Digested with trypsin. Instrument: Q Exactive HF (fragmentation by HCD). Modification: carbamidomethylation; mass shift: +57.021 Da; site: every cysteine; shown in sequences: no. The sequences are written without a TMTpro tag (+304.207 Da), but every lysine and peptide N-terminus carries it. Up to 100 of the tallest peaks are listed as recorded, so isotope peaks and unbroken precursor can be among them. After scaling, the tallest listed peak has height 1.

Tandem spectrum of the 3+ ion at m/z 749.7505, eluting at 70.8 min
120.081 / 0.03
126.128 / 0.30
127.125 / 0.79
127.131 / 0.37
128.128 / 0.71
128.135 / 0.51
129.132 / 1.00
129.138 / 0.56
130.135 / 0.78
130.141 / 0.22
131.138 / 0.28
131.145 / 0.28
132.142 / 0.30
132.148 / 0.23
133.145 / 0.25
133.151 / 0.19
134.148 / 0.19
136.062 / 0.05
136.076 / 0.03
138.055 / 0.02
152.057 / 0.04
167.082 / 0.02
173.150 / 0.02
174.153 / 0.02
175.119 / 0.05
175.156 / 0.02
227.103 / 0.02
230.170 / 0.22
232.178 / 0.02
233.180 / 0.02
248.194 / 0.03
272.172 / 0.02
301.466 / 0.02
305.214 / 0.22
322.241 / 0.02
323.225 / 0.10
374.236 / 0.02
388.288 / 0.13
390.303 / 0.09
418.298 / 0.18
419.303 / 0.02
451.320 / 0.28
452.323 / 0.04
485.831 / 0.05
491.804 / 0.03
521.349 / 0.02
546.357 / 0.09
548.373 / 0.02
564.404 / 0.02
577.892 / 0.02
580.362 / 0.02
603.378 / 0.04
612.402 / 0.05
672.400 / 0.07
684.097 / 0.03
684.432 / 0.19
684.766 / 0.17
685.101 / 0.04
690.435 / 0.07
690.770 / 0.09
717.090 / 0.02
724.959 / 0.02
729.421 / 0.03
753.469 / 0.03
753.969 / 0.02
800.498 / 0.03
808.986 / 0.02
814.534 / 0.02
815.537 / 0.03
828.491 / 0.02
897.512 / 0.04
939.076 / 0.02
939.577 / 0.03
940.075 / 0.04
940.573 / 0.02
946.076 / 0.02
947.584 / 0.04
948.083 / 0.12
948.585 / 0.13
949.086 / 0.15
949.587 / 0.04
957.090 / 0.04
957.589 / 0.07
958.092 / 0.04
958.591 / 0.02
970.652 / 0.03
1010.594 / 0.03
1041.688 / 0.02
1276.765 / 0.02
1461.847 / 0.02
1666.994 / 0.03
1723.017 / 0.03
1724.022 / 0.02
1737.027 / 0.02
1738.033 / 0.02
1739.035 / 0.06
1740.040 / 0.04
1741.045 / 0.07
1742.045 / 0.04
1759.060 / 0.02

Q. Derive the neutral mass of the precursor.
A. With 1.00728 as the proton mass, (m/z − 1.00728) × 3 = 2246.230 Da.

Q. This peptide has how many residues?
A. The peptide has 12 residues.

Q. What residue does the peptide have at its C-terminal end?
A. K, lysine.

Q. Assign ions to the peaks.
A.
  451.320 y1 +K
  970.652 y3 +SK
  485.831 y3^2+
  1041.688 y4 +A
  521.349 y4^2+
  577.892 y5^2+ +L
  418.298 b1 +L
  546.357 b2 +Q
  603.378 b3 +G
  612.402 y6-98^2+
  672.400 b4-98
  729.421 b5-98
  828.491 b6-98
  390.303 a1
  717.090 precursor-98^3+
  305.214 cleaved tag
  126.128 tag reporter
  127.125 tag reporter
  127.131 tag reporter
  128.128 tag reporter
  128.135 tag reporter
  129.132 tag reporter
  129.138 tag reporter
  130.135 tag reporter
  130.141 tag reporter
  131.138 tag reporter
  131.145 tag reporter
  132.142 tag reporter
  132.148 tag reporter
  133.145 tag reporter
  133.151 tag reporter
  134.148 tag reporter
  419.303 b1 13C
  452.323 y1 13C

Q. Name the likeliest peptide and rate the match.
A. LQGS[Phospho]GVS[Phospho]LASKK
Estimated confidence: 99%

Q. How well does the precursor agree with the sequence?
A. Calculated m/z 749.7492 implies an error of +1.7 ppm.

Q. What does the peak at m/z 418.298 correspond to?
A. That peak, m/z 418.298, is b1: the first residue (L), charge 1+.

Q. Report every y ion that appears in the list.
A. y1, y3, y4 and y5.